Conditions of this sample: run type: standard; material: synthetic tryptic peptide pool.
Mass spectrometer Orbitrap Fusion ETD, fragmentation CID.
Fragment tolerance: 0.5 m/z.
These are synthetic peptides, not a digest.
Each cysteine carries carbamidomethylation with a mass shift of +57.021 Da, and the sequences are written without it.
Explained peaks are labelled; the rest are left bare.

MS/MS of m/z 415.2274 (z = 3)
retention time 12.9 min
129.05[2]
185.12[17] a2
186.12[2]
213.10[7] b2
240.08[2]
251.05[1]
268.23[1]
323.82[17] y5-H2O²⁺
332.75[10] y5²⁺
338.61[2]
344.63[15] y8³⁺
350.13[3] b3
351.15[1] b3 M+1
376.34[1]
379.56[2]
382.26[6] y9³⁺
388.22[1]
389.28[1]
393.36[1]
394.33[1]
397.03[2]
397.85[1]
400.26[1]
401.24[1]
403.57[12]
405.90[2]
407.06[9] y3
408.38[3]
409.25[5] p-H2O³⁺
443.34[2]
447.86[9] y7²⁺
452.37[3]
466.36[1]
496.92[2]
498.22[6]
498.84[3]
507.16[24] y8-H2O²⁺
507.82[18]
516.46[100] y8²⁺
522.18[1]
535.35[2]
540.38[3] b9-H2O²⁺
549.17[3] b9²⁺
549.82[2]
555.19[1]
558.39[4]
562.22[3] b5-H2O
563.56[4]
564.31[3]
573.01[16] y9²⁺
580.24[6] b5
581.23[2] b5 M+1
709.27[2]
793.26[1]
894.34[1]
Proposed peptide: VIHTEEKPYK (very strong, 99%)
Calculated mass: 1242.6608 Da
Precursor error: -0.4 ppm
Share of listed intensity explained: 72%
Bonds covered: 6 of 9
Observed mass: 1242.660 Da
Order not shown by the fragments: T4-E5, E6-K7, P8-Y9